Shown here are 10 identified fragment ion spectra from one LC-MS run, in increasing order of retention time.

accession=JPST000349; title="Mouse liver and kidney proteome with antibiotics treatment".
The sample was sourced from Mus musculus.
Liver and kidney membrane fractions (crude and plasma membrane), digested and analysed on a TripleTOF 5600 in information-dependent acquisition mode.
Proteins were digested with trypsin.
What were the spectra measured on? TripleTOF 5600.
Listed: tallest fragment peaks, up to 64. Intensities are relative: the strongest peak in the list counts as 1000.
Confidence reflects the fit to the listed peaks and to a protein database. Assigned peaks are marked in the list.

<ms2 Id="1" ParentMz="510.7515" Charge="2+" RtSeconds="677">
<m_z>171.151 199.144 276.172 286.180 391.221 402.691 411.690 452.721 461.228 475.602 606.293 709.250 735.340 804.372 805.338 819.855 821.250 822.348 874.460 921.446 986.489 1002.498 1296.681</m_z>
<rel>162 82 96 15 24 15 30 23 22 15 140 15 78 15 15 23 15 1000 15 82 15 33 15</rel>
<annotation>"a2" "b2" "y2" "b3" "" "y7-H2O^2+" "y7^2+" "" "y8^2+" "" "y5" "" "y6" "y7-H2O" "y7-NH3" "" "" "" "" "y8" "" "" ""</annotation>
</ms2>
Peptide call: VVSETNDTR
Reliability: confident, 99%
Competing matches: n/a

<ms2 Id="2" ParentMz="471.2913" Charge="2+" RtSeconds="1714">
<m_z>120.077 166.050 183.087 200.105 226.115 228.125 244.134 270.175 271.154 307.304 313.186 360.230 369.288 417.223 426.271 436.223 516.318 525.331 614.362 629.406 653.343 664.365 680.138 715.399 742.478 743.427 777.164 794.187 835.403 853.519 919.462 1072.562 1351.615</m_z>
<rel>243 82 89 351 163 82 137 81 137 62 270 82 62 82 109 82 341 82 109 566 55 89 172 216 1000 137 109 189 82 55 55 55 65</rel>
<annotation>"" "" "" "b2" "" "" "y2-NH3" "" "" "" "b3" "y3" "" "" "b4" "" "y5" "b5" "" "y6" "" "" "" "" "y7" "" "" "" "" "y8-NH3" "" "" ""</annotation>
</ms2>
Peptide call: AQILVGVNK
Reliability: confident, 98%
Competing matches: n/a

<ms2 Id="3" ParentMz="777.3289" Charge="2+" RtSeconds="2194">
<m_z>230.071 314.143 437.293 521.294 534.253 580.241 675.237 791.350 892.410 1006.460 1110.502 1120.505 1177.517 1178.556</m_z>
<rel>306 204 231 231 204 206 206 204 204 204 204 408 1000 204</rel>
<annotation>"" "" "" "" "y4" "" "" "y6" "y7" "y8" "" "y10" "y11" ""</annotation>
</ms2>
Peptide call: DNFGGGNTAWEEEK
Reliability: fairly confident, 90%
Competing matches: n/a

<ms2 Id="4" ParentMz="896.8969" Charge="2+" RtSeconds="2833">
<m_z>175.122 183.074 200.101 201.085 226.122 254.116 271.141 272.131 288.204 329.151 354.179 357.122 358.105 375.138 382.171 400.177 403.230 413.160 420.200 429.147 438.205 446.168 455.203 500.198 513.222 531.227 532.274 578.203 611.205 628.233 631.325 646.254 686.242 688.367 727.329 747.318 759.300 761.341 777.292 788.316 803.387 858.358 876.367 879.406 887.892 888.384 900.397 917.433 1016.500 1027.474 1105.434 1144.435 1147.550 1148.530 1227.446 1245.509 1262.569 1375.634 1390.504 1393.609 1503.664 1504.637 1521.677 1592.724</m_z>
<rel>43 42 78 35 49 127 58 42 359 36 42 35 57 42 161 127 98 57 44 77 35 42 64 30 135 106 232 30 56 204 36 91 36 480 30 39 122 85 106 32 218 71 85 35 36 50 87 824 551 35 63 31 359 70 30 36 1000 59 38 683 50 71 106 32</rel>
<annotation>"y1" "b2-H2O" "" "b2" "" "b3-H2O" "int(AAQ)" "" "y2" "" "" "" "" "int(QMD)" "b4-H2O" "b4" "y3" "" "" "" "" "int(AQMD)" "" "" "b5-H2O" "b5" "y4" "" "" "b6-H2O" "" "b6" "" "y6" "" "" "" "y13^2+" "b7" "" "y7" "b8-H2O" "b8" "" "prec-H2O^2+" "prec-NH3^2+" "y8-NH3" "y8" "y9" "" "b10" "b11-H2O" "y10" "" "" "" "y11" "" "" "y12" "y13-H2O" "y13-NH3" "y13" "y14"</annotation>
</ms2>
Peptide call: EAAQMDMVNDGVEDLR
Reliability: confident, 99%
Competing matches: n/a

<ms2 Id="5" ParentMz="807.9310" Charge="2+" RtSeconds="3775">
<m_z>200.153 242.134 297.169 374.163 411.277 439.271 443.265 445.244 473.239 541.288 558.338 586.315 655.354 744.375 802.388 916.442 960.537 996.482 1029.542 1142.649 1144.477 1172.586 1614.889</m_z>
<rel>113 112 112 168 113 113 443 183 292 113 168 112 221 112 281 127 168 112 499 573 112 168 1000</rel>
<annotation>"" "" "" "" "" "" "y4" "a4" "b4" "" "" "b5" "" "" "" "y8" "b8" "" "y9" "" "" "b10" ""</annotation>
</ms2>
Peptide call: FPEVIINFPDPAQK
Reliability: fairly confident, 90%
Competing matches: n/a

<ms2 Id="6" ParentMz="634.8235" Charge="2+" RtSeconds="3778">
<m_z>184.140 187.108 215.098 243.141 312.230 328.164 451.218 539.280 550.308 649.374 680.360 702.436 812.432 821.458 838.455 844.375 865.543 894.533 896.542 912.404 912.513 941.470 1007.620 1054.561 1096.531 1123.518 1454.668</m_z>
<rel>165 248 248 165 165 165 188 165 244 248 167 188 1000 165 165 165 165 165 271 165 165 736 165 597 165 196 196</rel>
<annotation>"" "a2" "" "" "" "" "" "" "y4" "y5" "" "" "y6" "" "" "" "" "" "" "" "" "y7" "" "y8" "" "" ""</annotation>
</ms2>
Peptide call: DVLEYVVFER
Reliability: fairly confident, 90%
Competing matches: n/a

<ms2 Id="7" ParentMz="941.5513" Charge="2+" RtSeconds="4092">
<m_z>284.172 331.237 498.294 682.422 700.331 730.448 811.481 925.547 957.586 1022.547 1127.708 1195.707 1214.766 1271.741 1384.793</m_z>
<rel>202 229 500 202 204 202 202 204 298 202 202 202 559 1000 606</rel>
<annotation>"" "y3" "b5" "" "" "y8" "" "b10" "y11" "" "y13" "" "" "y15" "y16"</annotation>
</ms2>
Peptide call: LDAVVIGSGIGGLASAAVLAK
Reliability: fairly confident, 90%
Competing matches: n/a

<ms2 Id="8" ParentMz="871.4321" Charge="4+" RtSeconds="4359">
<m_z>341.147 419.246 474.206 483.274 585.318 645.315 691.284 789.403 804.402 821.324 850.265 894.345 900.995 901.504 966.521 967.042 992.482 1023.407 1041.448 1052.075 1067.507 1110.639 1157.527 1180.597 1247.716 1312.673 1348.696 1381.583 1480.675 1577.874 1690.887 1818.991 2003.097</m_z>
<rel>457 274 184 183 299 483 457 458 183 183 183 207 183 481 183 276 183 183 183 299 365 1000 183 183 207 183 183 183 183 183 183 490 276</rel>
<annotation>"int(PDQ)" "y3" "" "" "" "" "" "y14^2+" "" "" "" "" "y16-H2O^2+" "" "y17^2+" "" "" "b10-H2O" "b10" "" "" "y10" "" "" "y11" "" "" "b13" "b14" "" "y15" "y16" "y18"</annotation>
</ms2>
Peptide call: DGMGTVFDAFPDQVAIQLNDTHPALAIPELMR
Reliability: fairly confident, 90%
Competing matches: n/a

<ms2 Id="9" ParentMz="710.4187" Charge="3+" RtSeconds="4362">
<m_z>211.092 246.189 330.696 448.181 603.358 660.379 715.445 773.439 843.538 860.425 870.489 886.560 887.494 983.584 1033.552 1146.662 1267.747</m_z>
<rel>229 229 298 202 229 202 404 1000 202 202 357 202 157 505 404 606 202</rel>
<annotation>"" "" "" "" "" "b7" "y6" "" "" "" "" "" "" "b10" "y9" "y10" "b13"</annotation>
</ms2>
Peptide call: LPPGPTPLPIIGNFLQIDVK
Reliability: fairly confident, 90%
Competing matches: n/a

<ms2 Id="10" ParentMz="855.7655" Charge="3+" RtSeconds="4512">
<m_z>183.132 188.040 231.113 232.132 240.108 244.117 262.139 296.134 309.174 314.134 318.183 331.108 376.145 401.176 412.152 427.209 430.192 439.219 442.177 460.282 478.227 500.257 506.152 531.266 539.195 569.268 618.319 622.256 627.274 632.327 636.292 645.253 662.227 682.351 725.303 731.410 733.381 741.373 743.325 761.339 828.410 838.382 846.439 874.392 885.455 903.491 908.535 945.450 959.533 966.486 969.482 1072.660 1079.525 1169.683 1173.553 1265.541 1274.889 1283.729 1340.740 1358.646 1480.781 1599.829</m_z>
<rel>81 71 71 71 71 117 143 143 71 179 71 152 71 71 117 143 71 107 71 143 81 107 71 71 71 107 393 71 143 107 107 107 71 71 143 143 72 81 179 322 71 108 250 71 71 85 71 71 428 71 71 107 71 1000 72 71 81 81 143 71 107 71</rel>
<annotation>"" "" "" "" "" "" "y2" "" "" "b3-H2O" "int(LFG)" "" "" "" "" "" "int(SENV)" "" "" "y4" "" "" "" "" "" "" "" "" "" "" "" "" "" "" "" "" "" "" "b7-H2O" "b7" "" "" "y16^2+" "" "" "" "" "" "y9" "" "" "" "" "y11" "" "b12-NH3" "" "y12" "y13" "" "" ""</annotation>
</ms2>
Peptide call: (ac)-TSTSENVLFGM(ox)GNPLLDISAVVDK
Reliability: fairly confident, 90%
Competing matches: n/a